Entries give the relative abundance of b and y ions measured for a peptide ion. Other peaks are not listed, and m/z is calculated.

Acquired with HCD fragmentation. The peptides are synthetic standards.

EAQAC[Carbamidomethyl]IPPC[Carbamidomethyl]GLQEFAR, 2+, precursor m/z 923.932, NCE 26
(329.146,5) "b3"
(400.183,5) "b4"
(560.213,10) "b5"
(587.787,17) "y10++"
(650.326,1) "y5"
(673.297,15) "b6"
(820.431,2) "y7"
(1077.515,6) "y9"
(1174.567,100) "y10"
(1287.651,6) "y11"
(1447.682,3) "y12"
(1518.719,2) "y13"

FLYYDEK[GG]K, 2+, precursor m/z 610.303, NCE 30
(147.113,3) "y1"
(261.160,50) "b2"
(389.251,20) "y2"
(424.223,7) "b3"
(480.227,10) "y6++"
(518.293,13) "y3"
(536.769,2) "y7++"
(633.320,34) "y4"
(796.384,55) "y5"
(831.356,1) "b6"
(959.447,100) "y6"
(1072.531,8) "y7"

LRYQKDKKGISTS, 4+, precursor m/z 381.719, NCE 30
(106.050,100) "y1"
(207.098,6) "y2"
(270.192,17) "b2"
(281.161,1) "b4++"
(345.208,2) "b5++"
(354.214,10) "b8+++"
(373.221,13) "b9+++"
(402.722,53) "b6++"
(410.915,16) "b10+++"
(418.230,4) "y8++"
(433.256,11) "b3"
(439.926,26) "b11+++"
(466.769,10) "b7++"
(473.609,16) "b12+++"
(530.817,8) "b8++"
(559.327,20) "b9++"
(561.314,28) "b4"
(592.330,2) "y6"
(615.870,35) "b10++"
(659.385,15) "b11++"
(689.409,8) "b5"
(804.436,12) "b6"
(932.531,4) "b7"

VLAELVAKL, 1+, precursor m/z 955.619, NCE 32
(213.160,22) "b2"
(260.197,19) "y2"
(284.197,20) "b3"
(331.234,18) "y3"
(413.239,100) "b4"
(430.302,20) "y4"
(526.324,83) "b5"
(543.386,12) "y5"
(625.392,31) "b6"
(696.429,13) "b7"
(743.466,8) "y7"

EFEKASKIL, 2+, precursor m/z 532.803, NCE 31
(132.102,96) "y1"
(245.186,89) "y2"
(277.118,54) "b2"
(373.281,14) "y3"
(394.747,16) "y7++"
(406.161,19) "b3"
(460.313,19) "y4"
(467.256,77) "b8++"
(468.282,47) "y8++"
(531.350,33) "y5"
(534.256,18) "b4"
(605.293,40) "b5"
(659.445,58) "y6"
(692.325,46) "b6"
(788.488,49) "y7"
(820.420,100) "b7"
(933.504,30) "b8"

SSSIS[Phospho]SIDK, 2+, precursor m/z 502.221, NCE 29
(147.113,44) "y1"
(175.071,72) "b2"
(262.103,8) "b3"
(262.140,23) "y2"
(629.254,46) "y5"
(742.338,39) "y6"
(829.370,100) "y7"
(916.402,11) "y8"

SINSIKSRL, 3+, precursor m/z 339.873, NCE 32
(132.102,2) "y1"
(201.123,7) "b2"
(252.169,6) "y4++"
(288.203,4) "y2"
(308.711,6) "y5++"
(315.166,6) "b3"
(352.227,21) "y6++"
(375.235,47) "y3"
(409.248,24) "y7++"
(465.790,3) "y8++"
(503.330,100) "y4"
(616.414,36) "y5"
(703.446,28) "y6"
(817.489,12) "y7"

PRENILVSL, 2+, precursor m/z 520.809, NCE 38
(132.102,38) "y1"
(219.134,67) "y2"
(249.127,7) "b4++"
(254.161,6) "b2"
(305.669,6) "b5++"
(318.202,2) "y3"
(362.211,2) "b6++"
(383.204,2) "b3"
(497.247,40) "b4"
(610.331,100) "b5"
(723.415,94) "b6"
(822.483,26) "b7"
(909.515,4) "b8"

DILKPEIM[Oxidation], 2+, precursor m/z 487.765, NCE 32
(166.053,69) "y1"
(229.118,35) "b2"
(279.137,25) "y2"
(342.202,7) "b3"
(408.180,3) "y3"
(505.233,100) "y4"
(567.350,4) "b5"
(633.328,32) "y5"
(696.393,10) "b6"
(746.412,50) "y6"
(809.477,6) "b7"

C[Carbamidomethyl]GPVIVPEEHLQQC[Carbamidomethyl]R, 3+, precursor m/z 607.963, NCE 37
(175.119,7) "y1"
(218.059,15) "b2"
(315.112,18) "b3"
(335.150,3) "y2"
(414.181,8) "b4"
(421.208,12) "y6++"
(463.208,10) "y3"
(485.730,10) "y7++"
(550.251,3) "y8++"
(591.267,25) "y4"
(598.777,100) "y9++"
(648.312,15) "y10++"
(704.351,33) "y5"
(841.410,25) "y6"
(970.452,17) "y7"
(1099.495,14) "y8"
(1118.530,3) "b10"
(1196.548,73) "y9"
(1295.616,7) "y10"
(1408.700,3) "y11"

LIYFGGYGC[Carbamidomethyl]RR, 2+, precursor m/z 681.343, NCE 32
(175.119,39) "y1"
(227.175,84) "b2"
(331.220,3) "y2"
(356.171,3) "y5++"
(384.682,6) "y6++"
(390.239,28) "b3"
(413.193,11) "y7++"
(486.727,30) "y8++"
(537.307,2) "b4"
(548.272,4) "y4"
(568.259,100) "y9++"
(624.801,34) "y10++"
(711.336,2) "y5"
(768.357,4) "y6"
(814.413,2) "b7"
(825.378,18) "y7"
(972.447,15) "y8"
(1135.510,21) "y9"
(1187.567,12) "b10"